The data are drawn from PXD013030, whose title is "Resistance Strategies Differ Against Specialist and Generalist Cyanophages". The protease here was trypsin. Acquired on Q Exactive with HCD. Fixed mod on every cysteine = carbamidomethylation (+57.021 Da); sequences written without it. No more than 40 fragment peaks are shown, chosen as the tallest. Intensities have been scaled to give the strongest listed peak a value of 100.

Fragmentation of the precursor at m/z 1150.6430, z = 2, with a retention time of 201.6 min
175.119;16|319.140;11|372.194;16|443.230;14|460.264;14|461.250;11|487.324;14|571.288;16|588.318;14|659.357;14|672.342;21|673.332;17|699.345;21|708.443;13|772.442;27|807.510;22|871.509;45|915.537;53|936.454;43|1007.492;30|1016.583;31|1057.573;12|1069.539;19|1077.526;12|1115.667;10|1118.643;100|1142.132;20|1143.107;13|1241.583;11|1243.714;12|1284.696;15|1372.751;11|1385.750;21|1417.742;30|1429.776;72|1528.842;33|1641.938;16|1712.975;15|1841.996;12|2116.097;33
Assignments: 487.32 y4 | 915.54 y8 | 1016.58 y9 | 1243.71 y11 | 1372.75 y12 | 1429.78 y13 | 1528.84 y14 | 1641.94 y15 | 1712.98 y16 | 460.26 b4 | 588.32 b5 | 659.36 b6 | 772.44 b7 | 871.51 b8 | 1057.57 b10 | 1284.70 b12 | 1385.75 b13 | 443.23 b4-NH3 | 571.29 b5-NH3 | 708.44 b7-CH4SO | 807.51 b8-CH4SO | 1118.64 prec-CH4SO++ | 1142.13 prec-NH3++
Best candidate: KM(+15.99)ALQALVGEQVTPSMLNLLK (99%)
PTMs: oxidation on M2
Chemical formula: C101H178N26O30S2
Calculated monoisotopic mass: 2299.2644 Da
Error: +3.1 ppm
Matched intensity: 65%
Bonds covered: 10 of 20
Stretches of unproven order: K1-L4, Q11-V12, P14-L17, N18-K21